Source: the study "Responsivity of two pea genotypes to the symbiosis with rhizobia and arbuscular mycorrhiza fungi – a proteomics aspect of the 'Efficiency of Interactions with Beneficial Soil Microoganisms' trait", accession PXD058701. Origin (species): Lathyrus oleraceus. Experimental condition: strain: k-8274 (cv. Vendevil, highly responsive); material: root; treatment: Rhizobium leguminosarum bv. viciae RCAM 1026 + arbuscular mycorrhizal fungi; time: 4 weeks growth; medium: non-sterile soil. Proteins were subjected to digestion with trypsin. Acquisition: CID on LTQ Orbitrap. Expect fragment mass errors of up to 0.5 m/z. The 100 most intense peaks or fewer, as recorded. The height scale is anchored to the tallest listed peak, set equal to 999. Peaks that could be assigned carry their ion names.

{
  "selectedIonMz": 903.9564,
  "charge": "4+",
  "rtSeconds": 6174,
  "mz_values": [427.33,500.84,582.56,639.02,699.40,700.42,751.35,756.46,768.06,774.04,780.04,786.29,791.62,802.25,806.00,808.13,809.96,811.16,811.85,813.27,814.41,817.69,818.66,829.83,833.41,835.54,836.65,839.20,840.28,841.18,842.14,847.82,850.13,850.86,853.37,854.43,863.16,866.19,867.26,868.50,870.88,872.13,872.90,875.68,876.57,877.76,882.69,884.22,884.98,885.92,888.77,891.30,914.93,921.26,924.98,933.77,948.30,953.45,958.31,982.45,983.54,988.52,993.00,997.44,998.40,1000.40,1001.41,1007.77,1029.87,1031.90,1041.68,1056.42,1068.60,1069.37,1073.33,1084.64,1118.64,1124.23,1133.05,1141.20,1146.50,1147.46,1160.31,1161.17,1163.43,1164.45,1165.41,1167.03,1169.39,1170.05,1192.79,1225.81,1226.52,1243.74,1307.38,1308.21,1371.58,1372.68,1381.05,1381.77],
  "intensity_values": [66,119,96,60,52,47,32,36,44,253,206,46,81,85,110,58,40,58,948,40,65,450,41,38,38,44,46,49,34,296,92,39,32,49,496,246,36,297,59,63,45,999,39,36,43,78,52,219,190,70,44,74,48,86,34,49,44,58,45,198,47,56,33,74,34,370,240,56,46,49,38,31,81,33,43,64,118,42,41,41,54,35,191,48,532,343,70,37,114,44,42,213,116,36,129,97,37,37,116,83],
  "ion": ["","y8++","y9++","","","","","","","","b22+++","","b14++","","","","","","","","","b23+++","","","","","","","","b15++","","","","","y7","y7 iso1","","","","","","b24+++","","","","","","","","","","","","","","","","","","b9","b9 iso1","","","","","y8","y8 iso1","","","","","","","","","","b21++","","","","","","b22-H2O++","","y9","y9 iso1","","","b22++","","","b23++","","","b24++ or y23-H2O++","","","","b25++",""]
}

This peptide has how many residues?
32 amino acid residues.

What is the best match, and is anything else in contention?
VVHGIDVFDPKFNIVSPGADQTIYFPYTETSR
Conf.: 99%